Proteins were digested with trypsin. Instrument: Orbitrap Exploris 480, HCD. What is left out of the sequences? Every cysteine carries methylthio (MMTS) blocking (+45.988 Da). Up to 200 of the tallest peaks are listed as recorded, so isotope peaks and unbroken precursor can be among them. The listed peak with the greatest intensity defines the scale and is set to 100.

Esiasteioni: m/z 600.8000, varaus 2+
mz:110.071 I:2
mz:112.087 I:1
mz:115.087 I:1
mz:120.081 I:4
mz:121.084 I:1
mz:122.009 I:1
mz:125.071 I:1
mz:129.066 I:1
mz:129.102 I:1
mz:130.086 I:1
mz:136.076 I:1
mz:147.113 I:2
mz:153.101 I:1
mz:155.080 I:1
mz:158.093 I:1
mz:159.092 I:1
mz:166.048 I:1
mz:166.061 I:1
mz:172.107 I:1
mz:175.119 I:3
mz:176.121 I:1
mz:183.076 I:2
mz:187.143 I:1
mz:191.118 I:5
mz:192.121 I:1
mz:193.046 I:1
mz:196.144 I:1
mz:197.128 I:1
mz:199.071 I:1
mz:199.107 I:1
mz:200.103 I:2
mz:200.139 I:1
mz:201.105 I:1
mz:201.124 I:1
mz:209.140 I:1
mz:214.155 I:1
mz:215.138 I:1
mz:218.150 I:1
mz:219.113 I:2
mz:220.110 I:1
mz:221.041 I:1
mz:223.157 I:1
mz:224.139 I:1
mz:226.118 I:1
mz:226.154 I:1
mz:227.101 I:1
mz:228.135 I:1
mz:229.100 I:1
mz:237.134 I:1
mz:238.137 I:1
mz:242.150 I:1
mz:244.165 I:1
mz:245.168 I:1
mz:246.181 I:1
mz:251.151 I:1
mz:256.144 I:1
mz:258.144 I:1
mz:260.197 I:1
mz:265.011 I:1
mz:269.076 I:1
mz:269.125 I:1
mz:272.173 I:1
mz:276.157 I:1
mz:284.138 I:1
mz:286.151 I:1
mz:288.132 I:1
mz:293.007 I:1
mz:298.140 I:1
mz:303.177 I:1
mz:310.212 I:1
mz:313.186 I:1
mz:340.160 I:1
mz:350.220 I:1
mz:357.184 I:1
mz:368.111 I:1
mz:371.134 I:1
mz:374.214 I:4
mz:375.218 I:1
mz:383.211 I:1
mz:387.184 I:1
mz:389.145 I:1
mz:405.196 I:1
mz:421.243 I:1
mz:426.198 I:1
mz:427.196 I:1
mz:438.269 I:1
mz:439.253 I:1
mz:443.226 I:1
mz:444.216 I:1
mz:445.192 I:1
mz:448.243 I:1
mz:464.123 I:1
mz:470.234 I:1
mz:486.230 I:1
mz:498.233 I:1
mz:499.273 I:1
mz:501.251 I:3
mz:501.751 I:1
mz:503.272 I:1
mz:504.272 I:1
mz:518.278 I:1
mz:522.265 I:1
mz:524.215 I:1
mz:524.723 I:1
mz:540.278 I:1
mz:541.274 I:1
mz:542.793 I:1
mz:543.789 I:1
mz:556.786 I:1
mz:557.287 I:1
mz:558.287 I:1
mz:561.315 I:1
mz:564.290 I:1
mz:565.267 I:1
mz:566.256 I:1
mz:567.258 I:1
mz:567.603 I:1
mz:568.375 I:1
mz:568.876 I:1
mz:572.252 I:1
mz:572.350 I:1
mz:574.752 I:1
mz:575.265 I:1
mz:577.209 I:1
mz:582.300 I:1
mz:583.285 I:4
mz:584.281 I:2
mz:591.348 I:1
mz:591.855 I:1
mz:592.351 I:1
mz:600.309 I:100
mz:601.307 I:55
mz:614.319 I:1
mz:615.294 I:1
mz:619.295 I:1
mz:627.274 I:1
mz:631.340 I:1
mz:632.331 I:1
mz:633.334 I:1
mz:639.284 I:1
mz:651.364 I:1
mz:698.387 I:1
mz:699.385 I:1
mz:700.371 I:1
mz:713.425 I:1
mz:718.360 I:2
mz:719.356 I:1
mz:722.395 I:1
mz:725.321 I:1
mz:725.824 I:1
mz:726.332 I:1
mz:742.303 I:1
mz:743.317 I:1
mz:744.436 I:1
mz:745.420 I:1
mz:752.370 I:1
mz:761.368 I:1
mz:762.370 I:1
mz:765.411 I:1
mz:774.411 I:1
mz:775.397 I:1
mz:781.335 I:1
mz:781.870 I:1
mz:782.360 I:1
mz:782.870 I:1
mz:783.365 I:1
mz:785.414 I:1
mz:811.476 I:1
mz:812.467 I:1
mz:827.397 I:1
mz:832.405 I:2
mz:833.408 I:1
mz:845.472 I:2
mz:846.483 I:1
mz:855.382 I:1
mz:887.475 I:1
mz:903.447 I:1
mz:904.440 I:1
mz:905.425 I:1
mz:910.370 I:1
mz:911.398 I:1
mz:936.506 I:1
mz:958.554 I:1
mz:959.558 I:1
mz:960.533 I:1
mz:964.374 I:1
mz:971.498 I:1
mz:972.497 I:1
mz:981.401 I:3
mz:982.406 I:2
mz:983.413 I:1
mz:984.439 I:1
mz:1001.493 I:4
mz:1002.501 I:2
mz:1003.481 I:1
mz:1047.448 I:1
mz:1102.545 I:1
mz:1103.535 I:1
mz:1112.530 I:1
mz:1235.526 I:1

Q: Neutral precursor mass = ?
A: 1199.585 Da. Working: subtract the proton mass 1.00728 from the m/z, then multiply by 2.

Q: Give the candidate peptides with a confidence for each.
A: AQPWVDEDLK
Estimated probability: 0.99

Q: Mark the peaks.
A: 129.102 y_1-H2O, 130.086 y_1-NH3, 147.113 y_1, 159.092 immonium W, 172.107 a_2, 183.076 b_2-NH3, 200.103 b_2, 201.105 b_2 M+1, 260.197 y_2, 383.211 PWV internal, 498.233 PWVD internal, 501.251 y_8^2+, 501.751 y_8^2+ M+1, 564.290 b_5-H2O, 582.300 b_5, 619.295 y_5, 627.274 PWVDE internal, 718.360 y_6, 742.303 PWVDED internal, 904.440 y_7, 1001.493 y_8, 1002.501 y_8 M+1, 1112.530 y_9-NH3

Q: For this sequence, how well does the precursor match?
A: Expected m/z 600.7984; deviation +2.7 ppm.

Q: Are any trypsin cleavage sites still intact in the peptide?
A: No missed cleavages.